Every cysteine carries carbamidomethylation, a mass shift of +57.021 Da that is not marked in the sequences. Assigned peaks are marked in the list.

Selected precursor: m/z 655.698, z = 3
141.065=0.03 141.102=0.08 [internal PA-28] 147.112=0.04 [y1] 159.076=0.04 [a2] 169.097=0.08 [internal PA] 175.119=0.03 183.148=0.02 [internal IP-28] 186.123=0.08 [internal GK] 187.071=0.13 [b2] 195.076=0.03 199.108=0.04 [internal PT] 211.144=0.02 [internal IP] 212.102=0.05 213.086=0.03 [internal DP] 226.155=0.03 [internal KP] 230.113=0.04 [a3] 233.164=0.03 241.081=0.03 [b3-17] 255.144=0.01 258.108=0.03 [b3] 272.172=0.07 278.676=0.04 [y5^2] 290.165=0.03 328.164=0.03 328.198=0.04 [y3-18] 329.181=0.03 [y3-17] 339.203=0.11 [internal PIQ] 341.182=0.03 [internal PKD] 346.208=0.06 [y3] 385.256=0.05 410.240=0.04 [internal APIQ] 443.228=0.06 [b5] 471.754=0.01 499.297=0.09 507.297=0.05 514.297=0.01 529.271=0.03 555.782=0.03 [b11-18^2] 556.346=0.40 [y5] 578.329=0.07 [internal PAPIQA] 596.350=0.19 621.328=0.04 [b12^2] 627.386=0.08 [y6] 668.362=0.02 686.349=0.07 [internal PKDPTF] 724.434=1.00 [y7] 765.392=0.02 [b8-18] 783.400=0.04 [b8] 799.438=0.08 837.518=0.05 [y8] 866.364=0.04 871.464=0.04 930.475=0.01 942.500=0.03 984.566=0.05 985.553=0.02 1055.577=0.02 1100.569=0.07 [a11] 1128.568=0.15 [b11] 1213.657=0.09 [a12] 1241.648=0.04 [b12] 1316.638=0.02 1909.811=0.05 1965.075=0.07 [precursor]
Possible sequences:
- AN[Deamidated]AGKPKDPTFIPAPIQAK (probable)
Theoretical neutral mass: 1964.0731 Da; Intensity explained: 75%; Bonds covered: 10 of 18; Protein: Angiotensinogen (AGT, P01019); Residues: 48-66; Neutral mass: 1964.072 Da

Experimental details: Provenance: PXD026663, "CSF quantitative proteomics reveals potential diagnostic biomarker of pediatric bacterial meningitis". The sample was taken from Homo sapiens. Sample conditions: material: cerebrospinal fluid. The protein sample was treated with trypsin for digestion. Run on Q Exactive. Processing: isotope clusters collapsed and converted to charge 1; other peaks left as measured.